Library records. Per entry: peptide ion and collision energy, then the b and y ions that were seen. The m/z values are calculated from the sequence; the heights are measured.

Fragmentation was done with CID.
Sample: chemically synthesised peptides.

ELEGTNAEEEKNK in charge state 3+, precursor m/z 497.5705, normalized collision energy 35
389.251 1 y3
424.211 3 y7++
481.233 21 y8++
531.757 10 y9++
560.267 100 y10++
615.778 10 b11++
624.789 32 y11++

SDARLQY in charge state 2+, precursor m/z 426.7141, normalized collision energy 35
182.081 58 y1
203.066 16 b2
215.606 4 b4++
274.103 3 b3
310.140 6 y2
325.685 2 y5++
336.177 19 b6++
383.198 2 y6++
543.289 13 b5
579.325 5 y4
650.362 30 y5
671.347 100 b6
765.389 1 y6

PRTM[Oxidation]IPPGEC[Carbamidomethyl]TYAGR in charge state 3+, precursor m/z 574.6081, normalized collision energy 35
175.119 1 y1
232.140 2 y2
254.161 1 b2
284.148 1 y5++
303.178 4 y3
308.168 1 b5++
355.209 1 b3
356.694 8 b6++
364.163 4 y6++
405.221 6 b7++
428.685 3 y7++
433.731 4 b8++
457.195 2 y8++
466.241 10 y4
498.253 18 b9++
502.244 5 b4
505.722 5 y9++
554.248 100 y10++
567.289 13 y5
610.790 1 y11++
615.328 41 b5
628.792 7 b11++
684.308 1 y12++
710.323 7 b12++
712.381 2 b6
727.319 15 y6
734.832 1 y13++
745.842 6 b13++
774.353 4 b14++
809.434 4 b7
812.882 2 y14++
856.362 3 y7
866.455 2 b8
913.383 5 y8
995.498 3 b9
1010.436 7 y9
1107.489 2 y10

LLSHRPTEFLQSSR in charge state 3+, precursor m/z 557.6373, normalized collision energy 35
227.175 4 b2
349.183 3 y3
451.266 1 b4
467.759 4 b8++
477.242 9 y4
484.246 4 y8++
532.772 3 y9++
541.293 9 b9++
590.326 3 y5
597.835 6 b10++
607.367 2 b5
610.823 6 y10++
661.864 3 b11++
679.352 13 y11++
704.420 1 b6
705.380 1 b12++
722.868 100 y12++
737.394 4 y6
779.410 7 y13++

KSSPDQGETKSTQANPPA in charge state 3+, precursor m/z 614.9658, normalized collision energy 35
187.108 3 y2
284.160 24 y3
398.203 2 y4
687.828 3 b13++
723.347 7 b14++
780.368 100 b15++
829.369 11 b8